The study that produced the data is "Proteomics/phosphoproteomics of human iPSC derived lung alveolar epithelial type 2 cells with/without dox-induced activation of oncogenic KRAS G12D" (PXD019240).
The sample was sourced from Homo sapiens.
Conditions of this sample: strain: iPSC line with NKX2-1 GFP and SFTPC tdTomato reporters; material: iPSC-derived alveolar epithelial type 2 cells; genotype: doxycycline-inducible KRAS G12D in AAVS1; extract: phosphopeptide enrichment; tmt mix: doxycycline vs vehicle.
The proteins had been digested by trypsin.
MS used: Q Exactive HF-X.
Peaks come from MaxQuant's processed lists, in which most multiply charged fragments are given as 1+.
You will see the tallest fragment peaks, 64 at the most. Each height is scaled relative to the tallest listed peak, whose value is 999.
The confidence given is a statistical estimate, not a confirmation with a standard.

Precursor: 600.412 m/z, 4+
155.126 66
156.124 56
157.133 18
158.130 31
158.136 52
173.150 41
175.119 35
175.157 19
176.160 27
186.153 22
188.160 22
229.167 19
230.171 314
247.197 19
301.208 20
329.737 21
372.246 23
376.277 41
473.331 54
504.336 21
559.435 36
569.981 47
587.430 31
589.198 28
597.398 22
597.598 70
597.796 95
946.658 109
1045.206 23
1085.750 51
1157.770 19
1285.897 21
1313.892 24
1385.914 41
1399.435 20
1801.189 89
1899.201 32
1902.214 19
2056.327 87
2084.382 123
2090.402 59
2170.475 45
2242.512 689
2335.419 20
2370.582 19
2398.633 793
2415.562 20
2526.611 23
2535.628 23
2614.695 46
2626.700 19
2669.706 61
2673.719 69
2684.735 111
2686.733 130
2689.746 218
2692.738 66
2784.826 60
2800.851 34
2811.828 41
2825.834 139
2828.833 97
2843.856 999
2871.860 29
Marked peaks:
- cleaved tag, 230.171
- b_1, 301.208
- b_2, 372.246
- y_1, 376.277
- y_6, 1085.750
- a_7, 1285.897
- b_7, 1313.892
- p, 2398.633
Candidate sequences:
- (+229.16)-AAVAGK(+229.16)K(+229.16)PVVGK(+229.16)K(+229.16) - 90%
Mods: a TMT 6/10/11-plex tag on the N-terminus, a TMT 6/10/11-plex tag on K6, a TMT 6/10/11-plex tag on K7, a TMT 6/10/11-plex tag on K12 and a TMT 6/10/11-plex tag on K13
Molecular formula: C97[13C]20H205N22[15N]5O24
Calculated mass: 2397.6174 Da
Explained intensity: 22%
Bond coverage: 4 of 12
Organism: Homo sapiens
Residues the ladder does not order: V3-K7, P8-K12